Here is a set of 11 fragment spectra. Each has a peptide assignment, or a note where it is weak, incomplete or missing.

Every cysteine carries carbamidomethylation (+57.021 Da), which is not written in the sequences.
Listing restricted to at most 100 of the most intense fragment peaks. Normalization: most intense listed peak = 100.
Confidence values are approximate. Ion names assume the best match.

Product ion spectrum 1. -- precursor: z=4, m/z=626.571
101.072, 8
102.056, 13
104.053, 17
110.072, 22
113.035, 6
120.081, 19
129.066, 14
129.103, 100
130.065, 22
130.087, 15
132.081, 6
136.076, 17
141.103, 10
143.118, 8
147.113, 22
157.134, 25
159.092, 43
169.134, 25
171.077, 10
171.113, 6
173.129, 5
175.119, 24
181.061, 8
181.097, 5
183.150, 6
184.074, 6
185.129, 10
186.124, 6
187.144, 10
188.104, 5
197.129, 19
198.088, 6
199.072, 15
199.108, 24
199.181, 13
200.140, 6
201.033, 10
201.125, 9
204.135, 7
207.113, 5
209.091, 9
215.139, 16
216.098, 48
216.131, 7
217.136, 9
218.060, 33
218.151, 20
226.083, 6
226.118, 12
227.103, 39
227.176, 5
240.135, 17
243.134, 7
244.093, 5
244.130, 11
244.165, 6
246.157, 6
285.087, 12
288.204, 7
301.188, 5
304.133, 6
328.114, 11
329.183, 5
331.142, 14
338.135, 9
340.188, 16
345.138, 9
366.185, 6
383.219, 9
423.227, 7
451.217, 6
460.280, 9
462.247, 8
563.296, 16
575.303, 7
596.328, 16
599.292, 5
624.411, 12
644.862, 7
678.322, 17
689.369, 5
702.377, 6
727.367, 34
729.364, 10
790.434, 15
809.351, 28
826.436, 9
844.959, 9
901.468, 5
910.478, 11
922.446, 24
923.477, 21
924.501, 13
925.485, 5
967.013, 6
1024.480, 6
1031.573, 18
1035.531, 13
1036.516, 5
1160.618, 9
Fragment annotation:
ion	m/z
y1 +K	147.113
y2 +A	218.151
y4 +LE	460.280
y5 +D	575.303
y7 +SK	790.434
y10 +GAI	1031.573
y11 +E	1160.618
y12(2+) +K	644.862
y13(2+) +D	702.377
y16(2+) +ATI	844.959
y17(2+) +M	910.478
y18(2+) +I	967.013
b2 +TN	216.098
b3 +E	345.138
y1-H2O	129.103
y1-NH3	130.087
y2-H2O	200.140
y2-NH3	201.125
y3-H2O	329.183
y17-H2O(2+)	901.468
b2-H2O	198.088
b2-NH3	199.072
b3-NH3	328.114
a2	188.104
internal-MAT	304.133
internal-PEI	340.188
imm. E	102.056
imm. M	104.053
Possible peptides:
  TNEPEIMATIDKEGAISKDLEAK [0.99]
Taxon: Neurospora crassa

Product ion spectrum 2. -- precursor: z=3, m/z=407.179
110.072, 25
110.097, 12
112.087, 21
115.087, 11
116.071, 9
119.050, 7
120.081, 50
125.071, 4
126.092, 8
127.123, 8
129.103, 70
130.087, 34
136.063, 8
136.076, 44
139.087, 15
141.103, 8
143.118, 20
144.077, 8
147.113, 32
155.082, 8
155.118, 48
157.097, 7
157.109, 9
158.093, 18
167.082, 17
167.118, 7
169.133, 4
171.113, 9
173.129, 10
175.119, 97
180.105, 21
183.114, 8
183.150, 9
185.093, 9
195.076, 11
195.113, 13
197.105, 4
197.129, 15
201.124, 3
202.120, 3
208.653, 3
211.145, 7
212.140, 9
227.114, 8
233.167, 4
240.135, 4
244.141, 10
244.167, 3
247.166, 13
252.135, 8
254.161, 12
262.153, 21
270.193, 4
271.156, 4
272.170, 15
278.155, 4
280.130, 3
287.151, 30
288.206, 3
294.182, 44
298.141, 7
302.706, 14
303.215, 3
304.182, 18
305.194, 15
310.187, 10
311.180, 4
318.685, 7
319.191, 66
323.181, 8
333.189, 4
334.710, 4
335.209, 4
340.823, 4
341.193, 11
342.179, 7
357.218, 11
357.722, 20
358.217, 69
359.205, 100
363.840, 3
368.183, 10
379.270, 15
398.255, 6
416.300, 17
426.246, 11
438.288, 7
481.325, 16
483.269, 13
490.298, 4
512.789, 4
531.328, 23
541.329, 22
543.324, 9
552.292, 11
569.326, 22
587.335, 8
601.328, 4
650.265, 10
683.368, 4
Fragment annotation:
ion	m/z
y1 +R	175.119
y2 +S	262.153
y3 +P	359.205
y3(2+)	180.105
b2 +SR	244.141
y1-H2O	157.109
y1-NH3	158.093
y3-H2O	341.193
y3-NH3	342.179
y5-H3PO4(2+)	271.156
b2-NH3	227.114
b4-H3PO4	426.246
b5-H3PO4	483.269
b6-H3PO4	650.265
imm. R-NH3	112.087
Possible peptides:
  SRS(ph)LGS(ph)LPSR [0.95]
Taxon: Neurospora crassa

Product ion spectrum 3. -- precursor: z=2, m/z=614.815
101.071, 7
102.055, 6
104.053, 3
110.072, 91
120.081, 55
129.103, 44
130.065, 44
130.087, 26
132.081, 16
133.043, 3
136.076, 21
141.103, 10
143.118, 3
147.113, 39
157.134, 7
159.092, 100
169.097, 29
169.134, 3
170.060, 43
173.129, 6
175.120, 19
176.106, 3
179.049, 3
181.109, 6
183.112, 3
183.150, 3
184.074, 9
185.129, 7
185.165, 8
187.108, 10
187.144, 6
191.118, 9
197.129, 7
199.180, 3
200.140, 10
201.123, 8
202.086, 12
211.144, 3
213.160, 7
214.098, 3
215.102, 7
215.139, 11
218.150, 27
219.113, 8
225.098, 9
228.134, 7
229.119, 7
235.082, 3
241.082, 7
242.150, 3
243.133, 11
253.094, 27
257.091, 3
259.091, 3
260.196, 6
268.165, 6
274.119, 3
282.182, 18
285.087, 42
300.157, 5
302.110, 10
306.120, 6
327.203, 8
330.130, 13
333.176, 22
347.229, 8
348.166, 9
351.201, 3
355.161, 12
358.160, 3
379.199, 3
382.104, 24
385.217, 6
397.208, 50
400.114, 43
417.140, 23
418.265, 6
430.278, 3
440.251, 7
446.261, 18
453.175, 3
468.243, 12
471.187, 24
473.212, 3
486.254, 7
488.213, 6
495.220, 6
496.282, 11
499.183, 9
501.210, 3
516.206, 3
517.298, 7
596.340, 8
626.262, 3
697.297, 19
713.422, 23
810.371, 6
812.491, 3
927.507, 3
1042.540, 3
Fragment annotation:
ion	m/z
y1 +K	147.113
y2 +A	218.150
y3 +D	333.176
y4 +L	446.261
y5 +A	517.298
y7 +VP	713.422
y8 +V	812.491
y9 +D	927.507
y10 +D	1042.540
b2 +WD	302.110
b3 +D	417.140
b4 +V	516.206
y1-H2O	129.103
y1-NH3	130.087
y2-H2O	200.140
y2-NH3	201.123
y6-H2O	596.340
a2	274.119
a4	488.213
internal-VPA	268.165
internal-PAL	282.182
internal-ALD	300.157
internal-DDV	330.130
internal-PALD	397.208
internal-PALDA	468.243
imm. W	159.092
Possible peptides:
  WDDVVPALDAK [0.99]
Taxon: Neurospora crassa

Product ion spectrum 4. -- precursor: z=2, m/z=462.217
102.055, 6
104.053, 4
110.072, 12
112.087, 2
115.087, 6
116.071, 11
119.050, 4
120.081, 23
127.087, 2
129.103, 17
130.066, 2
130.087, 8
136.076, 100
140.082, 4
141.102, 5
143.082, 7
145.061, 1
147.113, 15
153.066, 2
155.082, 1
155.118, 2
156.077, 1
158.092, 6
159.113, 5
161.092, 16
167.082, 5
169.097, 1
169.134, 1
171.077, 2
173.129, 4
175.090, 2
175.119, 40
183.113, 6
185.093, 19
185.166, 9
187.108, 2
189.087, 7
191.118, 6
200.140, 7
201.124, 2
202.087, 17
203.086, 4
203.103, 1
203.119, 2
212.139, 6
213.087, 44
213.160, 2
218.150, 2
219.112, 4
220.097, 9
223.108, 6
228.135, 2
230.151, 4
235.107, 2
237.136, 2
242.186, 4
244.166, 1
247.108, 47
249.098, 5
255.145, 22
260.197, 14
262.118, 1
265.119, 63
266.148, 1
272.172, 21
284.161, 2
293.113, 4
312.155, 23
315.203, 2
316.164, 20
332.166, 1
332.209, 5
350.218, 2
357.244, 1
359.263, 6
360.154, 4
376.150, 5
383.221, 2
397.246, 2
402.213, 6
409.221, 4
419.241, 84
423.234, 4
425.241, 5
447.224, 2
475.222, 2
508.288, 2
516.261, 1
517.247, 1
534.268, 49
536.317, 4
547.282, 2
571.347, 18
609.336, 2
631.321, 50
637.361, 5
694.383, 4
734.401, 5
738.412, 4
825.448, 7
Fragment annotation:
ion	m/z
y1 +R	175.119
y2 +P	272.172
y3 +F	419.241
y4 +D	534.268
y5 +P	631.321
y5(2+)	316.164
b2 +EY	293.113
y1-NH3	158.092
y2-NH3	255.145
y3-NH3	402.213
y4-H2O	516.261
a1	102.055
a2	265.119
internal-PD-CO	185.093
internal-PD	213.087
internal-PDF	360.154
internal-YPD	376.150
imm. R-NH3	112.087
imm. F	120.081
imm. Y	136.076
Possible peptides:
  EYPDFPR [0.99]
Taxon: Neurospora crassa

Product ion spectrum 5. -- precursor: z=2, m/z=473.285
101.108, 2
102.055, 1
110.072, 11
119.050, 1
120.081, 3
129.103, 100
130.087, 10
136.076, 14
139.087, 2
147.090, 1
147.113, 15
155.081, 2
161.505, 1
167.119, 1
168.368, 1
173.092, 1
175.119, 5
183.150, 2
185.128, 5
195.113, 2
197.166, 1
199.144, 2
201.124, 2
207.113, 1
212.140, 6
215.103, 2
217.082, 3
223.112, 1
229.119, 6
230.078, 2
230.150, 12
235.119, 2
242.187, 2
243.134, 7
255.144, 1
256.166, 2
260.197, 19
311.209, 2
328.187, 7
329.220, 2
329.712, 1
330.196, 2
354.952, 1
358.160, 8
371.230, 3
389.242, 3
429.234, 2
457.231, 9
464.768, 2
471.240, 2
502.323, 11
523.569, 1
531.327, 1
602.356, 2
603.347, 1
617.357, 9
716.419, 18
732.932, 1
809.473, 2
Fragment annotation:
ion	m/z
y1 +K	147.113
y2 +L	260.197
y3 +E	389.242
y4 +L	502.323
y5 +D	617.357
y6 +V	716.419
b2 +TK	230.150
b3 +V	329.220
y1-H2O	129.103
y1-NH3	130.087
y2-H2O	242.187
y3-H2O	371.230
b2-H2O	212.140
b3-H2O	311.209
p-NH3(2+)	464.768
internal-VDL	328.187
internal-DLE	358.160
internal-VDLE	457.231
imm. K	101.108
imm. E	102.055
Possible peptides:
  TKVDLELK [0.99]
Taxon: Neurospora crassa

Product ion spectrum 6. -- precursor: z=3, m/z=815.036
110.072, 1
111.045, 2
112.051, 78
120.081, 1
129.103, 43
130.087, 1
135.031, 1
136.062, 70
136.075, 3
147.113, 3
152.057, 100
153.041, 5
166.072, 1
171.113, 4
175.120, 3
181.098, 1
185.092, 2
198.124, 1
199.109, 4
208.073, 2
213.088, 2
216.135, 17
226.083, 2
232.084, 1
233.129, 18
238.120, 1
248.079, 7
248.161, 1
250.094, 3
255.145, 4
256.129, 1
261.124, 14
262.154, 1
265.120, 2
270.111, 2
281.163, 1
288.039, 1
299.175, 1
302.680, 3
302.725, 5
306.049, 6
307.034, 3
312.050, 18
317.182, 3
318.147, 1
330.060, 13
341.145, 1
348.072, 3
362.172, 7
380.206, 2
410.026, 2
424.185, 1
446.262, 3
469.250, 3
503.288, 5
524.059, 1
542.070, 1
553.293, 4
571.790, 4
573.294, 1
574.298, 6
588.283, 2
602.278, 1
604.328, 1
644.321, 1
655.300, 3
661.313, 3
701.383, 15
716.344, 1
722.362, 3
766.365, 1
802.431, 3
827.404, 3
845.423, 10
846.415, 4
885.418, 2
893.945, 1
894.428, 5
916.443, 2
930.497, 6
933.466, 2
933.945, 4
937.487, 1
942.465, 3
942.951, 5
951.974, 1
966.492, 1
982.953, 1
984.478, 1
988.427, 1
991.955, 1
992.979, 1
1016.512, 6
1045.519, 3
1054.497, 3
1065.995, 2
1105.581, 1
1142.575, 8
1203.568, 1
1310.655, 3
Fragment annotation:
ion	m/z
y1 +K	147.113
y2 +T	248.161
y4 +PT	446.262
y5 +G	503.288
y6 +T	604.328
y7 +P	701.383
y8 +T	802.431
y10 +GA	930.497
y11 +D	1045.519
y12 +P	1142.575
y12(2+)	571.790
y14 +PA	1310.655
y18(2+)	894.428
b2 +SK	216.135
b3 +T	317.182
y1-H2O	129.103
y1-NH3	130.087
y18-H3PO4(2+)	845.423
y18-H2O(2+)	885.418
b2-H2O	198.124
b2-NH3	199.109
b3-H2O	299.175
b12-H3PO4	1203.568
b12-H3PO4(2+)	602.278
Possible peptides:
  SKTTAS(ph)PRGS(ph)PAPDGATPTGPTTK [0.65]
  SKTT(ph)ASPRGS(ph)PAPDGATPTGPTTK [0.30]
Positional isomers that this scan does not fully resolve.
Taxon: Neurospora crassa

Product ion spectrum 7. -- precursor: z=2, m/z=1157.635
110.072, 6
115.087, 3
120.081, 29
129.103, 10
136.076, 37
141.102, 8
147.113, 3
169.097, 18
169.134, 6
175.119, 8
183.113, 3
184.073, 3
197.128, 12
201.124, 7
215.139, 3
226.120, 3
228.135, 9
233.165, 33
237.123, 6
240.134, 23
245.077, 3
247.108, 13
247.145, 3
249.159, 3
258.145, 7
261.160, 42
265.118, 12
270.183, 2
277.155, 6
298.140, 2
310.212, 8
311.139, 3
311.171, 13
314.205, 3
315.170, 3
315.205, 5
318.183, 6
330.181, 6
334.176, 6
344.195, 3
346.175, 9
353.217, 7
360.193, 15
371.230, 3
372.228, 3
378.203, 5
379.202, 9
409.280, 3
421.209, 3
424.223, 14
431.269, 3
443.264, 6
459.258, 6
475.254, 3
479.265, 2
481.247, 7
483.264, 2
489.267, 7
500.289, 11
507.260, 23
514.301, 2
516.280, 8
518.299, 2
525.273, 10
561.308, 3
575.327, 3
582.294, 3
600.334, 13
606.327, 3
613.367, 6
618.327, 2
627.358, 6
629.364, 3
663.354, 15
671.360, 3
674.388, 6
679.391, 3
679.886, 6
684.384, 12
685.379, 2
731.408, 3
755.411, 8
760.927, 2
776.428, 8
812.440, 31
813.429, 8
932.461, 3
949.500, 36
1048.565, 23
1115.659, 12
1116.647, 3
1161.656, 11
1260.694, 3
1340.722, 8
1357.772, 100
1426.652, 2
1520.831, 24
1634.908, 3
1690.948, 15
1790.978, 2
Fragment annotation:
ion	m/z
y1 +R	175.119
y5	627.358
y6 +G	684.384
y7 +A	755.411
y8 +G	812.440
y9 +H	949.500
y10 +V	1048.565
y11 +I	1161.656
y13 +PV	1357.772
y13(2+)	679.391
y14 +Y	1520.831
y14(2+)	760.927
y16 +GL	1690.948
b2 +FL	261.160
b3 +Y	424.223
b4 +T	525.273
y9-NH3	932.461
y10-NH3(2+)	516.280
b4-H2O	507.260
b5-H2O	606.327
b6-H2O	663.354
b7-H2O	776.428
a2	233.165
internal-PV-CO	169.134
internal-TV-H2O	183.113
internal-PV	197.128
internal-TV	201.124
internal-PQ	226.120
internal-LN	228.135
internal-YT-CO	237.123
internal-TVG-H2O	240.134
internal-YT-H2O	247.108
internal-LY-CO	249.159
internal-TVG	258.145
internal-YT	265.118
internal-VGL	270.183
internal-LY	277.155
internal-PVI	310.212
internal-GLY	334.176
internal-YPV	360.193
internal-TVGL	371.230
internal-LYT	378.203
internal-PVIV	409.280
internal-YTVG	421.209
imm. H	110.072
imm. F	120.081
imm. Y	136.076
Possible peptides:
  FLYTVGLYPVIVHGAGPQLNR [0.99]
Taxon: Neurospora crassa

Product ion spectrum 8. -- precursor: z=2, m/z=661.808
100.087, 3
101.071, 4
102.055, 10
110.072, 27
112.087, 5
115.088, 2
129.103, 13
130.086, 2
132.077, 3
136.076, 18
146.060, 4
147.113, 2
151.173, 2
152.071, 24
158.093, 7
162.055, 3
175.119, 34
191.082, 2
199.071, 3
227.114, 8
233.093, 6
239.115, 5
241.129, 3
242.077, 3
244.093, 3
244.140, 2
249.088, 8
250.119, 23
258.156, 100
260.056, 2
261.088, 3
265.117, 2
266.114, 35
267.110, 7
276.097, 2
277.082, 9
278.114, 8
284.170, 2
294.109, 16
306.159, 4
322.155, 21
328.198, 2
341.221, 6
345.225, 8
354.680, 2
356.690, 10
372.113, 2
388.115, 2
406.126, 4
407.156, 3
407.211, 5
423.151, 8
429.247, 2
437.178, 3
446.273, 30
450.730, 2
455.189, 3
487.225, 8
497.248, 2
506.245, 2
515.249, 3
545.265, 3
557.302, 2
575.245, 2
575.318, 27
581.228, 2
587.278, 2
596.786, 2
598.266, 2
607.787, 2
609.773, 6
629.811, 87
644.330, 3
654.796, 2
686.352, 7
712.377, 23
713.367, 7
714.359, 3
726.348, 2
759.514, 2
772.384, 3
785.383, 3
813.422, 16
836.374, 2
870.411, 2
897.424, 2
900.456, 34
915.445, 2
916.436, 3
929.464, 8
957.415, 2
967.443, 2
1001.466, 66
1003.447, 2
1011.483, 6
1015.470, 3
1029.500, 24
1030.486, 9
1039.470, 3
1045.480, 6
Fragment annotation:
ion	m/z
y1 +R	175.119
y2 +M(ox)	322.155
y3 +D	437.178
b2 +SR	244.140
b4 +NE	487.225
b6 +QV	714.359
b7 +A	785.383
b9 +TD	1001.466
y1-NH3	158.093
y2-CH4SO	258.156
y5-CH4SO	545.265
y10-NH3(2+)	609.773
b2-NH3	227.114
b5-NH3	598.266
p-CH4SO(2+)	629.811
imm. Q	101.071
imm. E	102.055
imm. R-NH3	112.087
Possible peptides:
  SRNEQVATDM(ox)R [0.99]
Taxon: Neurospora crassa

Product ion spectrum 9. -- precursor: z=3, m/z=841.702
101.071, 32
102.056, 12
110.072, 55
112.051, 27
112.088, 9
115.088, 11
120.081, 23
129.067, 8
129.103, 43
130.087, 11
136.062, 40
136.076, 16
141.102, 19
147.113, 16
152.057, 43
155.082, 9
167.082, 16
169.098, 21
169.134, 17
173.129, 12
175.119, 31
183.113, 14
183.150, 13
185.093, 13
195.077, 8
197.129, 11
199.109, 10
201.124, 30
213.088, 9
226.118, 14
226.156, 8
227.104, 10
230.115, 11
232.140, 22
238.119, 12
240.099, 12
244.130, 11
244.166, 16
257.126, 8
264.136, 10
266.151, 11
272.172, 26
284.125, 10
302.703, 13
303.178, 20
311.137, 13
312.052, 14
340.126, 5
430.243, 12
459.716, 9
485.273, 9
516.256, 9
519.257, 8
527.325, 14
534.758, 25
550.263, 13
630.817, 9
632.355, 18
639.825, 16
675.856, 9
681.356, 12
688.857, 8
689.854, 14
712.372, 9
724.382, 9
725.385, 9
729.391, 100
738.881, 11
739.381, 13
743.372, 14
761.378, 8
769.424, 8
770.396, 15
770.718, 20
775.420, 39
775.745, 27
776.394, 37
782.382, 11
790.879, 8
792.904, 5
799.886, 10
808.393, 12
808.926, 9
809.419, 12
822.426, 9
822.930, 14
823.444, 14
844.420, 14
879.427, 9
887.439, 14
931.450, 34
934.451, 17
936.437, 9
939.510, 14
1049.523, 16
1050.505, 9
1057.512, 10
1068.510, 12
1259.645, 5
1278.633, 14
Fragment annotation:
ion	m/z
y1 +R	175.119
y2 +G	232.140
y5 +GTE	519.257
y7 +PI	729.391
y8 +D	844.420
y9 +S	931.450
y10 +H	1068.510
y10(2+)	534.758
y12 +PL	1278.633
y12(2+)	639.825
y7-NH3	712.372
y10-H2O	1050.505
y12-H2O(2+)	630.817
internal-HSD	340.126
internal-PLHSD	550.263
imm. Q	101.071
imm. E	102.056
imm. H	110.072
imm. R-NH3	112.088
Possible peptides:
  GSSS(ph)S(ph)RGPQQLPLHSDPIGTEGR [0.20]
  GS(ph)SSS(ph)RGPQQLPLHSDPIGTEGR [0.15]
  GS(ph)S(ph)SSRGPQQLPLHSDPIGTEGR [0.15]
  GSS(ph)S(ph)SRGPQQLPLHSDPIGTEGR [0.15]
Positional isomers that this scan does not fully resolve.

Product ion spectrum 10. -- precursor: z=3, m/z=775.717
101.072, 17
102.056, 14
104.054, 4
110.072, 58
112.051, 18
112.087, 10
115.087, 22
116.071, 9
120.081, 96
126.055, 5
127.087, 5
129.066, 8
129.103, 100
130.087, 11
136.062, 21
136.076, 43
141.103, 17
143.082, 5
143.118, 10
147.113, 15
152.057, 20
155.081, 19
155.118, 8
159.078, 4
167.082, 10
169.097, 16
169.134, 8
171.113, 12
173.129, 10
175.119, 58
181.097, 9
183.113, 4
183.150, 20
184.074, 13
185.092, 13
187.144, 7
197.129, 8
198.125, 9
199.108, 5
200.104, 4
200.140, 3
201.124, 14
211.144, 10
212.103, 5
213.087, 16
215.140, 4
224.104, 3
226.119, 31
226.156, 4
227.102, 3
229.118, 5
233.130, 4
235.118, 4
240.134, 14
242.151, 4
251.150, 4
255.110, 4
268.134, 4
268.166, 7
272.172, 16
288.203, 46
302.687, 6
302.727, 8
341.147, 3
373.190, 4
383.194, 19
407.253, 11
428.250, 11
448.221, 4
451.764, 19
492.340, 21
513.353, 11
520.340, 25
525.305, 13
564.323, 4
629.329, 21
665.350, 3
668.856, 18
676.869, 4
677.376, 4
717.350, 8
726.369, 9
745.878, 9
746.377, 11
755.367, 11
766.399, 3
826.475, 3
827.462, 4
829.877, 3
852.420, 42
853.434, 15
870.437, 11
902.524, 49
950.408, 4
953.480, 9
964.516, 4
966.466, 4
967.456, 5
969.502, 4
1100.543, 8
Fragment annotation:
ion	m/z
y1 +R	175.119
y2 +I	288.203
y5 +PED	629.329
y8 +PGS(ph)	950.408
b3 +RIH	407.253
b4 +I	520.340
b8	902.524
b8(2+)	451.764
b10(2+) +PQ	564.323
y7-H3PO4	755.367
y8-H3PO4	852.420
y9-H3PO4	953.480
y10-H3PO4	1100.543
b2-NH3(2+)	127.087
a4	492.340
internal-IPG	268.166
internal-DPQ	341.147
internal-PQF	373.190
internal-PGLD	383.194
imm. Q	101.072
imm. E	102.056
imm. H	110.072
imm. R-NH3	112.087
imm. F	120.081
Possible peptides:
  RIHIPGLDPQFTPGS(ph)PEDIR [0.90]
  RIHIPGLDPQFT(ph)PGSPEDIR [0.10]
Positional isomers that this scan does not fully resolve.
Taxon: Neurospora crassa

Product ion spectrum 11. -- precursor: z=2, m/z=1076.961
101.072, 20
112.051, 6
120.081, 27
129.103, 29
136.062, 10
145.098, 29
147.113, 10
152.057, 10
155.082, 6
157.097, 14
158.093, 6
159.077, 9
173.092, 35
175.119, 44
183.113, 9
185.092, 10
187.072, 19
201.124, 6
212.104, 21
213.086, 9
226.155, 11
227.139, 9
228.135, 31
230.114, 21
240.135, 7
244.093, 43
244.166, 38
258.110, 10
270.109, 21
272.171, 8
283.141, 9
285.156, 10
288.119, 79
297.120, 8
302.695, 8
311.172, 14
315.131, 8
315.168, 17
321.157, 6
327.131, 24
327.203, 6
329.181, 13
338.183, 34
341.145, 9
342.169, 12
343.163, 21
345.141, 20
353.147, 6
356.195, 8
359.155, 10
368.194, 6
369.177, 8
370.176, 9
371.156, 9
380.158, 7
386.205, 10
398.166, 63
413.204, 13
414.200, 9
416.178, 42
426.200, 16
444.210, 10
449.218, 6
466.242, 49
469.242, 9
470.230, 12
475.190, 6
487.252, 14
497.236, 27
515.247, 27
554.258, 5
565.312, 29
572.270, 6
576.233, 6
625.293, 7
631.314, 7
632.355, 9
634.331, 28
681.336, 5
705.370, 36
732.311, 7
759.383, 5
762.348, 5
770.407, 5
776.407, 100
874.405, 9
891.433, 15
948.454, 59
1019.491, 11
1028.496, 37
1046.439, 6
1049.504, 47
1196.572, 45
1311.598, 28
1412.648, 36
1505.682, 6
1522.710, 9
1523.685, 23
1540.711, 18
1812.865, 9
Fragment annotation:
ion	m/z
y1 +R	175.119
y2 +Y	338.183
y3 +Q	466.242
y4 +V	565.312
y5 +S(ph)	732.311
y9	1046.439
b2 +TA	173.092
b3 +D	288.119
b4 +A	359.155
b5 +G	416.178
b6 +V	515.247
y1-NH3	158.093
y2-NH3	321.157
y3-NH3	449.218
y5-H3PO4	634.331
y6-H3PO4	705.370
y7-H3PO4	776.407
y8-H3PO4	891.433
y9-H3PO4	948.454
y10-H3PO4	1049.504
y11-H3PO4	1196.572
y12-H3PO4	1311.598
y13-H3PO4	1412.648
y14-H3PO4	1540.711
b2-H2O	155.082
b3-H2O	270.109
b4-H2O	341.145
b5-H2O	398.166
b6-H2O	497.236
b7-H2O	625.293
a2	145.098
a6	487.252
internal-GV-CO	129.103
internal-GV	157.097
internal-TG	159.077
internal-AD	187.072
internal-QT-H2O	212.104
internal-VQ	228.135
internal-QT	230.114
internal-DAG	244.093
internal-ADA	258.110
internal-GVQ	285.156
internal-VQT-H2O	311.172
internal-ADAG	315.131
internal-QTD-H2O	327.131
internal-VQT	329.181
internal-DAGV	343.163
internal-QTD	345.141
internal-AGVQ	356.195
internal-GVQT	386.205
internal-VQTD	444.210
imm. Q	101.072
imm. F	120.081
Possible peptides:
  TADAGVQTDFTGDAAS(ph)VQYR [0.99]
Taxon: Neurospora crassa

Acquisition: The sample originates from Neurospora crassa. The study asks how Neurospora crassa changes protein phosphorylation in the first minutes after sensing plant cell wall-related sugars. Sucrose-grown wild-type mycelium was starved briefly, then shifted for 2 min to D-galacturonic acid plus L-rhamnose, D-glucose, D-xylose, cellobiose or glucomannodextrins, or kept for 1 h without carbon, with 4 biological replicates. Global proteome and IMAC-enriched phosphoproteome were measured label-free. The sample was digested using trypsin. The instrument in this experiment was Q Exactive.